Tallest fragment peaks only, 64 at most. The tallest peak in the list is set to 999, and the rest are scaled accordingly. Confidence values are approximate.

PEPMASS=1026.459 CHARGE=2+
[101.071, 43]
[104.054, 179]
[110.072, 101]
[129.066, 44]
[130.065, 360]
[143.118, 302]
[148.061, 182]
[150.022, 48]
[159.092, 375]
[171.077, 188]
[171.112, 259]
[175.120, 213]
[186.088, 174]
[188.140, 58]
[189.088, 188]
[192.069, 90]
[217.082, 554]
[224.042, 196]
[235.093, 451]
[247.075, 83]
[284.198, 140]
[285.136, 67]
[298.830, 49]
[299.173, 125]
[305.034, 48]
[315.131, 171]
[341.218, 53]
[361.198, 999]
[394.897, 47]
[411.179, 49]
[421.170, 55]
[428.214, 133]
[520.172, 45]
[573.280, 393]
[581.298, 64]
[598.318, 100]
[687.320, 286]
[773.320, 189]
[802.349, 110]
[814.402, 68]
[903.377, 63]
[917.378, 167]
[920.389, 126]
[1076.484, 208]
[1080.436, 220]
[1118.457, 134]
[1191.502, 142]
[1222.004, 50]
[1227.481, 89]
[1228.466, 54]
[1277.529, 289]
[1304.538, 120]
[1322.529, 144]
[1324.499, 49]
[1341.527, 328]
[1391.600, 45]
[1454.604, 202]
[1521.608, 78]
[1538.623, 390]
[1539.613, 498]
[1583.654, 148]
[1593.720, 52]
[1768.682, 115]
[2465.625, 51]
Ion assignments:
- y1, 175.120
- y2, 361.198
- y4, 573.280
- y5, 687.320
- y6, 802.349
- y7, 917.378
- y8, 1080.436
- y9, 1227.481
- y10, 1341.527
- y11, 1454.604
- y12, 1583.654
- b2, 171.112
- b3, 284.198
- b4, 341.218
- b6, 598.318
- y10-CH4SO, 1277.529
- y10-NH3, 1324.499
- b6-NH3, 581.298
- a2, 143.118
- internal GQ, 186.088
- internal IGQ, 299.173
- internal GQE, 315.131
- internal IGQE, 428.214
- Q immonium, 101.071
- M immonium, 104.054
- W immonium, 159.092
Proposed sequence: GIIGQEINM(+15.99)YDDNPDWR [99%]
Modifications: oxidation on M9; Molecular formula: C88H130N24O31S; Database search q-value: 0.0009; Stretches of unproven order: G1-I2, P14-D15

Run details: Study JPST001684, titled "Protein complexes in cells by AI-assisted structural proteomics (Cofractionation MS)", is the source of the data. Sample: Bacillus subtilis subsp. subtilis str. 168. Experimental condition: strain: 168. Digested with trypsin. Which instrument? Q Exactive.